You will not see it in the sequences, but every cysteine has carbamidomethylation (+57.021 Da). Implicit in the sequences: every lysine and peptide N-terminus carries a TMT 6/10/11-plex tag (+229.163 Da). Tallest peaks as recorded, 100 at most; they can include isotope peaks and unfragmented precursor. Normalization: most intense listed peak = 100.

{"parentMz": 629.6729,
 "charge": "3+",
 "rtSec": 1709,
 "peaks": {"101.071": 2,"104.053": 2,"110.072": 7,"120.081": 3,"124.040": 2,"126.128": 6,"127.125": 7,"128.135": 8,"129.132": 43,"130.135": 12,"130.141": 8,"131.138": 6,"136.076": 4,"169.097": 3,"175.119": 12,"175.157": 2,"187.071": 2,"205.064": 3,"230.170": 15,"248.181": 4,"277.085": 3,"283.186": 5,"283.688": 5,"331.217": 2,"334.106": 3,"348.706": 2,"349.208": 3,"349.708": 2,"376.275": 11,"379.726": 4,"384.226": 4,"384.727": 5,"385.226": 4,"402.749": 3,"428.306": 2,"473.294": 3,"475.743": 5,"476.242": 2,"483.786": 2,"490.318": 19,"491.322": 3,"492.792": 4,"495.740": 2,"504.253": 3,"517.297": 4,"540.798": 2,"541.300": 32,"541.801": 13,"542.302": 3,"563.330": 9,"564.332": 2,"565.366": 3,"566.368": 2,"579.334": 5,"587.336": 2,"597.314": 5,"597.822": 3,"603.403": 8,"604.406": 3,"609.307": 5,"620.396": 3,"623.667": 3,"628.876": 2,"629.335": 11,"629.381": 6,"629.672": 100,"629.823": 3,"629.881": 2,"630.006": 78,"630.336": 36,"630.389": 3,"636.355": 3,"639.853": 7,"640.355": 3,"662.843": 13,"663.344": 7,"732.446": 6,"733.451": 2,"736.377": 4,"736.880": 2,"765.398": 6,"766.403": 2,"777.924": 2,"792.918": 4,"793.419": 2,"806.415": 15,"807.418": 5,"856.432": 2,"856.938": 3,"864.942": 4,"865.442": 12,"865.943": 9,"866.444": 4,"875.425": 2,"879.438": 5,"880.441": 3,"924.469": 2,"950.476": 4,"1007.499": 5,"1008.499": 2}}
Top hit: TYDKN(deam)GADFLQR
Chance of being right: 0.99
Also possible: none close
Modified residues: deamidation on N5
Monoisotopic mass: 1885.9940 Da
Error: +1.5 ppm
Share of listed intensity explained: 64%
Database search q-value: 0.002
Source protein: ABC transporter substrate-binding protein (DQK91_16210, A0A6P1ZEA1)
Residues: 167-178
Neutral mass: 1885.997 Da
Residues the ladder does not order: Y2-D3, G6-D8
Marked peaks:
mz,ion
175.12,y1
563.33,y4
806.42,y7
639.85,y9²⁺
331.22,b1
609.31,b3
483.79,b4²⁺
541.30,b5²⁺
662.84,b8²⁺
736.38,b9²⁺
792.92,b10²⁺
623.67,precursor-H2O³⁺
629.67,precursor³⁺
636.36,int(YDK)
101.07,imm(Q)
120.08,imm(F)
136.08,imm(Y)
230.17,cleaved tag
126.13,reporter
127.13,reporter
128.14,reporter
129.13,reporter
130.14,reporter
130.14,reporter
131.14,reporter
541.80,b5²⁺+i
542.30,b5²⁺+2i
564.33,y4+i
630.01,precursor³⁺+i
630.34,precursor³⁺+2i
640.36,y9²⁺+i
663.34,b8²⁺+i
736.88,b9²⁺+i
793.42,b10²⁺+i
807.42,y7+i

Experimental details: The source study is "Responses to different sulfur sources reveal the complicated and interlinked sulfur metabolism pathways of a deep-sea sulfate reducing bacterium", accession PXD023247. Species: Oceanidesulfovibrio marinus. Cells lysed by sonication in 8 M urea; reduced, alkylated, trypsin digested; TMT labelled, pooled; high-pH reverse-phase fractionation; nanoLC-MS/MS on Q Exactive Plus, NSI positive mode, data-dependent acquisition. Recorded for this sample: run type: fraction series; strain: CS1; material: cells. The protease here was trypsin. For these measurements the instrument was Q Exactive Plus and fragmentation was done by HCD.